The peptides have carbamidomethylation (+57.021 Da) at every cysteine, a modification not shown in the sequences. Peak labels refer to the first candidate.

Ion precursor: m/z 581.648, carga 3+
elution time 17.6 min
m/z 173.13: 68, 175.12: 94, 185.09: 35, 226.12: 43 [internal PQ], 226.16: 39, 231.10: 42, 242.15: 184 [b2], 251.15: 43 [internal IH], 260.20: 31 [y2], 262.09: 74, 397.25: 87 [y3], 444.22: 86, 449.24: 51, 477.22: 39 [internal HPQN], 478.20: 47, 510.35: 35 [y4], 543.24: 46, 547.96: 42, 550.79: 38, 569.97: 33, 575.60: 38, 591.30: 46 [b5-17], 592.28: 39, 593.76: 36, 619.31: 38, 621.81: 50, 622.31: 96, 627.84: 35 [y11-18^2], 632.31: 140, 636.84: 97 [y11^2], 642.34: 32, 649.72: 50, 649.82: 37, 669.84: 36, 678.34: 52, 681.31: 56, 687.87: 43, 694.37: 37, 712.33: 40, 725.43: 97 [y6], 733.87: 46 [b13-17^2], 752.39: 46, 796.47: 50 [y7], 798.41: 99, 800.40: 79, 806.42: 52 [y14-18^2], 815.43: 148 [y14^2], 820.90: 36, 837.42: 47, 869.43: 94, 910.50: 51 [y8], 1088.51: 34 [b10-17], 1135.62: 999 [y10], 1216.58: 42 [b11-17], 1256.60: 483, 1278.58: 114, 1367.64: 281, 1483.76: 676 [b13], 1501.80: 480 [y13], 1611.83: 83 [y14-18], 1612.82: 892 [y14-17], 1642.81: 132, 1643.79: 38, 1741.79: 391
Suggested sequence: LQQTHPQNASQIHLK (99%)
PTMs: none; Elemental formula: C75H123N25O23; Matched intensity: 56%; Bond coverage: 10 of 14; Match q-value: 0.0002

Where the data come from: Origin (species): Carassius carassius. Experimental condition: material: brain; extract: phosphopeptides (TiO2 enrichment). Proteins were subjected to digestion with trypsin. MS used: Q Exactive.